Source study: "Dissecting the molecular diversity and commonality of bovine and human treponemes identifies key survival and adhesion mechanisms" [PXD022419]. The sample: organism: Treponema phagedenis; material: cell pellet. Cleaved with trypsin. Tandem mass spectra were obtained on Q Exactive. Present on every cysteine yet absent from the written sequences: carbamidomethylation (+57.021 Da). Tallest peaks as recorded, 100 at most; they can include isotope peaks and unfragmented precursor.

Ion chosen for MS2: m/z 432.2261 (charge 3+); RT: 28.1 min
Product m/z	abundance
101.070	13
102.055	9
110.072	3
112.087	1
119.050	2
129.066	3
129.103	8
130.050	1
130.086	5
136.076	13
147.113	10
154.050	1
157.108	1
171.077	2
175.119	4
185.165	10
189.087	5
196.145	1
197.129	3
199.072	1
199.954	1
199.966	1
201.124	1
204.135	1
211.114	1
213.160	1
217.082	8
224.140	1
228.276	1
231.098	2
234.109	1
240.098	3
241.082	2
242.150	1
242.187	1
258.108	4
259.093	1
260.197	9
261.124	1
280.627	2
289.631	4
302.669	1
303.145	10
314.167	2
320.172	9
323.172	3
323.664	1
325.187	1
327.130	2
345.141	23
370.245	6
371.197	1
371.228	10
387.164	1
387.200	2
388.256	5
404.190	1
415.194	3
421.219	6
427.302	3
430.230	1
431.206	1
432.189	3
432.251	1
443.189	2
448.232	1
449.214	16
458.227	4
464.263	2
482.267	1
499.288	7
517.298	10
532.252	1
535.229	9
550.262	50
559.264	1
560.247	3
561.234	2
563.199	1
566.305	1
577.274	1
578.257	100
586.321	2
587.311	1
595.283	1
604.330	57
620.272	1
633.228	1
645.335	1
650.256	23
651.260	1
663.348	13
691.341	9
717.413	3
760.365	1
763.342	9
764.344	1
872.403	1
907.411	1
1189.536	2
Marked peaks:
mz,ion
147.113,y1
260.197,y2
388.256,y3
517.298,y4
604.330,y5
302.669,y5++
717.413,y6
566.305,y9++
320.172,b2
449.214,b3
578.257,b4
289.631,b4++
691.341,b5
907.411,b7
129.103,y1-H2O
130.086,y1-NH3
242.187,y2-H2O
370.245,y3-H2O
371.228,y3-NH3
499.288,y4-H2O
586.321,y5-H2O
303.145,b2-NH3
560.247,b4-H2O
561.234,b4-NH3
280.627,b4-H2O++
760.365,b6-H2O
421.219,a3
550.262,a4
663.348,a5
189.087,internal-SE-CO
199.072,internal-SE-H2O
201.124,internal-IS
217.082,internal-SE
231.098,internal-EE-CO
240.098,internal-EQ-H2O
241.082,internal-EE-H2O
242.150,internal-QI
258.108,internal-EQ
259.093,internal-EE
327.130,internal-SEQ-H2O
345.141,internal-SEQ
415.194,internal-REE
458.227,internal-ISEQ
101.070,immonium Q
102.055,immonium E
112.087,immonium R-NH3
136.076,immonium Y
Peptide call: YREEISEQIK
Conf.: confident
Modified residues: none
Calculated mass: 1293.6565 Da
Precursor mass error: -0.0 ppm
Bonds covered: 9 of 9
From protein: Formate acetyltransferase (pflB, A0AAE6IX37)
Observed mass: 1293.656 Da
Stretches of unproven order: none